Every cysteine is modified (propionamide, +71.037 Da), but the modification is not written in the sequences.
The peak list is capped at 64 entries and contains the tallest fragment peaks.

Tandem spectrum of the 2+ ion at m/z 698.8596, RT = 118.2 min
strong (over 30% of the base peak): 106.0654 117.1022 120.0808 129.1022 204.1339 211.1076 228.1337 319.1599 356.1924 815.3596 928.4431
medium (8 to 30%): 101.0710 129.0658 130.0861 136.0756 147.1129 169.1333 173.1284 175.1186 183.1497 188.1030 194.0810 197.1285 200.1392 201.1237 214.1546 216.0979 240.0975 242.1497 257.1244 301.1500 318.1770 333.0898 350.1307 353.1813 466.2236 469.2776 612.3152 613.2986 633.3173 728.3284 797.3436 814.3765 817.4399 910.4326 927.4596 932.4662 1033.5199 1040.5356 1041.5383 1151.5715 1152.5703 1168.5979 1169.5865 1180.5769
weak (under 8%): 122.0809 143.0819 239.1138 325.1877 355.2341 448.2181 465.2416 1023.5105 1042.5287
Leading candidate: VQQLLSDFFN[+0.9840]GK
Estimated probability: 0.85
Not ruled out: none of these - 0.15
PTMs: deamidation on N10
Molecular formula: C64H97N15O20
Monoisotopic mass: 1395.7034 Da
Intensity explained: 63%
Bonds covered: 10 of 11
Measured neutral mass: 1395.705 Da
Residues whose order the peaks leave open: V1-Q2
Peaks accounted for: 101.0710 = Q immonium, 120.0808 = F immonium, 129.1022 = y1-H2O, 130.0861 = y1-NH3, 147.1129 = y1, 173.1284 = int(LS-CO), 200.1392 = a2, 201.1237 = int(LS), 204.1339 = y2, 211.1076 = b2-NH3, 214.1546 = int(QL-CO), 228.1337 = b2, 242.1497 = int(QL), 257.1244 = int(QQ), 301.1500 = y3-H2O, 319.1599 = y3, 355.2341 = int(QLL), 356.1924 = b3, 448.2181 = y4-H2O, 466.2236 = y4, 469.2776 = b4, 613.2986 = y5, 728.3284 = y6, 797.3436 = y7-H2O, 815.3596 = y7, 910.4326 = y8-H2O, 928.4431 = y8, 1023.5105 = y9-H2O, 1041.5383 = y9, 1151.5715 = y10-H2O, 1152.5703 = y10-NH3, 1169.5865 = y10

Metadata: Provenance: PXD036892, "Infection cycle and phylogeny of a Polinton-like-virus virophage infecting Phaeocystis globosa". Protein cleavage by trypsin. Method used for fragmentation: HCD.